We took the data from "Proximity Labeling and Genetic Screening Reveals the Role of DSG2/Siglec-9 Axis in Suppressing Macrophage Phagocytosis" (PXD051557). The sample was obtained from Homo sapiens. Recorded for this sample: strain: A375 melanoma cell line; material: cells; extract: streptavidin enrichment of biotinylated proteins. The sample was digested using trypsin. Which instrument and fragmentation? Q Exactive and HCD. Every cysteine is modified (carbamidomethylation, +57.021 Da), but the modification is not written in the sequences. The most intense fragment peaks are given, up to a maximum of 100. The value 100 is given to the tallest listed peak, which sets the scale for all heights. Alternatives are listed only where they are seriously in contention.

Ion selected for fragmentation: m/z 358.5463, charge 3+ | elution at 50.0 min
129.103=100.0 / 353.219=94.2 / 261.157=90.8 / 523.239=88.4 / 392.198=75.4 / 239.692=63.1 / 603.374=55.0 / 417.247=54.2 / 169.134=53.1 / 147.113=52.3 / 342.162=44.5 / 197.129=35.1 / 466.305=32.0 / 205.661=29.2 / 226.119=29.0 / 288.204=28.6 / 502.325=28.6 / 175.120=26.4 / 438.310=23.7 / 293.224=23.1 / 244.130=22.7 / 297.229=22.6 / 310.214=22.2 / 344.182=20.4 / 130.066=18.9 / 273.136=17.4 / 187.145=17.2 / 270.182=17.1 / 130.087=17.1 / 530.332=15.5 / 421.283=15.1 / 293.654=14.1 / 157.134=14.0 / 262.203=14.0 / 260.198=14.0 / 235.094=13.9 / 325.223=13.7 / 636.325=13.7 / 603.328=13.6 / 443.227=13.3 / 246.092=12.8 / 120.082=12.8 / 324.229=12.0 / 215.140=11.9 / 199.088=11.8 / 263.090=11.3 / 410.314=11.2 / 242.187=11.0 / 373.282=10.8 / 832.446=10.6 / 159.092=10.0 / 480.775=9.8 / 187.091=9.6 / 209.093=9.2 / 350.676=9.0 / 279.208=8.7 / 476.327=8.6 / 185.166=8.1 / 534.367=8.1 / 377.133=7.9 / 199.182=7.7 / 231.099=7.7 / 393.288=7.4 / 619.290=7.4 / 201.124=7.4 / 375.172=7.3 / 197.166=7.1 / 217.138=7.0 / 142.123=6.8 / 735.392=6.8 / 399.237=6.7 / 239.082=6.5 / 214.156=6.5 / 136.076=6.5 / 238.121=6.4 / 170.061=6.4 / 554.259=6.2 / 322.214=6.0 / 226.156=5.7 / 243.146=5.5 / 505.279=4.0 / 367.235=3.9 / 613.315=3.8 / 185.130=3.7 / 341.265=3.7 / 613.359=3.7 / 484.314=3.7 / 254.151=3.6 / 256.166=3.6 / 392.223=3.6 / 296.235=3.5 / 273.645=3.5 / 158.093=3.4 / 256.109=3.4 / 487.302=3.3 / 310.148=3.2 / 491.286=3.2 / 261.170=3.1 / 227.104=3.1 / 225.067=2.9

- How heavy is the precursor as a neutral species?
  1072.617 Da, obtained as 3 × (m/z − 1.00728).

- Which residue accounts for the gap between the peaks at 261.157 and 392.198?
  It works out to 131.041, which fits methionine (M) (residue mass 131.040).

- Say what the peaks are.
  129.103 -> y1-H2O, 261.157 -> y2, 523.239 -> y4, 392.198 -> y3, 147.113 -> y1, 438.310 -> b4, 244.130 -> y2-NH3, 310.214 -> int. PVL, 130.087 -> y1-NH3, 421.283 -> b4-NH3, 325.223 -> int. KPV, 636.325 -> y5, 410.314 -> a4, 242.187 -> b2, 832.446 -> y7, 480.775 -> y8 2+, 534.367 -> b5-NH3, 377.133 -> int. MMN, 375.172 -> y3-NH3, 735.392 -> y6, 322.214 -> b3-NH3, 243.146 -> y2-H2O, 310.148 -> y5-NH3 2+

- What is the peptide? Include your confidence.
  IKPVLMMNK, probability 99%

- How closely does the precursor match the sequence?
  Against the calculated m/z of 358.5452, the error is +3.1 ppm.

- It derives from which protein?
  Elongation factor 2 (EEF2, P13639), residues 151 to 159.

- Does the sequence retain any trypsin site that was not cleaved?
  Count: 0.

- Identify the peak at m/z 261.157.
  The ion observed at m/z 261.157 is y2. It represents the last 2 residues (NK), charge 1+.